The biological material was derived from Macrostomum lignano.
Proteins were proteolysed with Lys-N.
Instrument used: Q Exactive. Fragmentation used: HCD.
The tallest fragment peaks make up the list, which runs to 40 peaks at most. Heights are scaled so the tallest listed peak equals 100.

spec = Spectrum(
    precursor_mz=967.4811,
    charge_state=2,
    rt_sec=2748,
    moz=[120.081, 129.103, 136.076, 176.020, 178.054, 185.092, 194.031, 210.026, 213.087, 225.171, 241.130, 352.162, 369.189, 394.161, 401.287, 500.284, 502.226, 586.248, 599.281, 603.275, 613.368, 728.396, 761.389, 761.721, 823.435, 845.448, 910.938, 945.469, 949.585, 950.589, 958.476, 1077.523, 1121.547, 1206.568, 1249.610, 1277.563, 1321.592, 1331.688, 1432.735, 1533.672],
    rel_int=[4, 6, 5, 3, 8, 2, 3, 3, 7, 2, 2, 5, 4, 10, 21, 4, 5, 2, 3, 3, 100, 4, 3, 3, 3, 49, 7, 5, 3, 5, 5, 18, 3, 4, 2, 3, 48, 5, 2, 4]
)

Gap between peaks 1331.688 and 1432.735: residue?
For a gap of 101.047, the match is threonine (T), with residue mass 101.048.

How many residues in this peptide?
It contains 16 residues.

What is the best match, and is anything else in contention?
(+42.01)-SDTRTPITYEDPDRLL
Match confidence: confident

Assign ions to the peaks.
imm. Y	136.08
internal DP-CO	185.09
internal DP	213.09
internal PDR	369.19
internal TYE	394.16
y3	401.29
b4	502.23
b5-NH3	586.25
b5	603.28
y5	613.37
y6	728.40
y14 2+	845.45
precursor-H2O 2+	958.48
b9	1077.52
y9	1121.55
b10	1206.57
b11	1321.59
y11	1331.69
y12	1432.74
b13	1533.67

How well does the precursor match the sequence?
The calculated m/z equals 967.4787; accordingly, the error equals +2.5 ppm.

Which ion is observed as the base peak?
It is y5 at m/z 613.368: the last 5 residues (PDRLL), charge 1+.

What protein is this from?
NADH dehydrogenase [ubiquinone] iron-sulfur protein 5 (A0A1I8HQS2), residues 2 to 17 (not unique: other genes encoding it, 2).

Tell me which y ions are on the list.
y3, y5, y6, y9, y11, y12 and y14.